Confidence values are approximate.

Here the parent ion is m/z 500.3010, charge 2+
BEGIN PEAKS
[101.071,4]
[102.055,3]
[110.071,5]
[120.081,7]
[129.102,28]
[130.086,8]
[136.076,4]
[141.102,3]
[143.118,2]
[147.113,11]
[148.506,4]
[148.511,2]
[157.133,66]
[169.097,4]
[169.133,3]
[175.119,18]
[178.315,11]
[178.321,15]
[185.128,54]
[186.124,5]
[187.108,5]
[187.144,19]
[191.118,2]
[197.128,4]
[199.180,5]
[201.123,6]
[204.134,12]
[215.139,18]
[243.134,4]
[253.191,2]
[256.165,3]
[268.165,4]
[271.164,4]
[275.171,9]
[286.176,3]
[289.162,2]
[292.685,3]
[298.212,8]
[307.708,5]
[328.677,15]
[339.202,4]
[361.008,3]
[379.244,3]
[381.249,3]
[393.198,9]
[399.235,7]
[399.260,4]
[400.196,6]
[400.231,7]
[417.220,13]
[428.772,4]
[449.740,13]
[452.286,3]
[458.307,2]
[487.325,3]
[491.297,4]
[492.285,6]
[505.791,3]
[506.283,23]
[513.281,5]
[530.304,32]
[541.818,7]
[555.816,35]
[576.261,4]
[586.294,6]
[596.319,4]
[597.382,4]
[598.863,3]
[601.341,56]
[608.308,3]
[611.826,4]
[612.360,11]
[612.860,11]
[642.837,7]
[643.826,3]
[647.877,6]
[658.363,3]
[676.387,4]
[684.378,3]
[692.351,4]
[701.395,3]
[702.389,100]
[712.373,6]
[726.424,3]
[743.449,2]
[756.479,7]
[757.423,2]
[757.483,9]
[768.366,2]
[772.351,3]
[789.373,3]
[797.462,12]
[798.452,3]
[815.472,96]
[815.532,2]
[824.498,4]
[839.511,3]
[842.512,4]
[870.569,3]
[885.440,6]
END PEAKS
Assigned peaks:
  175.119 y1 +R
  289.162 y2 +N
  417.220 y3 +Q
  530.304 y4 +I
  601.341 y5 +A
  702.389 y6 +T
  815.472 y7 +L
  185.128 b2 +AI
  298.212 b3 +L
  399.260 b4 +T
  400.196 y3-NH3
  513.281 y4-NH3
  684.378 y6-H2O
  797.462 y7-H2O
  798.452 y7-NH3
  399.235 y7-H2O²⁺
  381.249 b4-H2O
  452.286 b5-H2O
  157.133 a2
  491.297 precursor-H2O²⁺
  187.144 internal LT-CO
  197.128 internal LT-H2O
  215.139 internal LT
  268.165 internal LTA-H2O
  286.176 internal LTA
  101.071 Imm-Q
Peptide matches:
- AILTAIQNR - 99%
Modified residues: none
Mass error: +0.2 ppm
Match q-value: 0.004

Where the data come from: Recorded for this sample: organism: Homo sapiens; method: Orbitrap Fusion Lumos, trypsin digest, EThcD. Enzyme used for proteolysis: trypsin. The method of fragmentation was HCD.